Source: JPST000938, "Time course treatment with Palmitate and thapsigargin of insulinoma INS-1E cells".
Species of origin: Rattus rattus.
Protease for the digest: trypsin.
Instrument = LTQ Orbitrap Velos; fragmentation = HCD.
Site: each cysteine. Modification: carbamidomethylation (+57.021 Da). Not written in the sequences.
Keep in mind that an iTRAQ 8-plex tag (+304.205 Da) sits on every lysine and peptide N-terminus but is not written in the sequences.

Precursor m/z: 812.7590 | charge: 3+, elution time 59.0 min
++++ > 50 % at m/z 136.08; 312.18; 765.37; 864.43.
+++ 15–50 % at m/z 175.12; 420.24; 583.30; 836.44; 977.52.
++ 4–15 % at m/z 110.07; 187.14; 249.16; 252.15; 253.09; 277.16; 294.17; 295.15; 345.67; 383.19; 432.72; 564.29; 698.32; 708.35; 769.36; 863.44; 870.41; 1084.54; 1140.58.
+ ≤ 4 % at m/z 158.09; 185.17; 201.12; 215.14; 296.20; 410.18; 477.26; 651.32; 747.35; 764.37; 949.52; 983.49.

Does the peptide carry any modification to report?
None to report.

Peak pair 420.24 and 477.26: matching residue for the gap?
Peak-to-peak difference 57.02; matches glycine (G), residue mass 57.02.

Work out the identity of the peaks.
175.12 -> y1 +R, 312.18 -> y2 +H, 583.30 -> y5 +GVD, 698.32 -> y6 +D, 769.36 -> y7 +A, 870.41 -> y8 +T, 983.49 -> y9 +I, 1084.54 -> y10 +T, 420.24 -> b1 +D, 477.26 -> b2 +G, 564.29 -> b3 +S, 651.32 -> b4 +S, 708.35 -> b5 +G, 765.37 -> b6 +G, 864.43 -> b7 +V, 977.52 -> b8 +I, 1140.58 -> b9 +Y, 158.09 -> y1-NH3, 294.17 -> y2-H2O, 295.15 -> y2-NH3, 410.18 -> y3-NH3, 747.35 -> b6-H2O, 836.44 -> a7, 949.52 -> a8, 187.14 -> TI-CO internal, 201.12 -> VT internal, 215.14 -> TI internal, 249.16 -> IY-CO internal, 253.09 -> DH internal, 277.16 -> IY internal, 110.07 -> immonium H, 136.08 -> immonium Y

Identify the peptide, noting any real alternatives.
DGSSGGVIYLVTITADGVDHR - 99%

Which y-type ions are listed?
y1, y2, y5, y6, y7, y8, y9 and y10.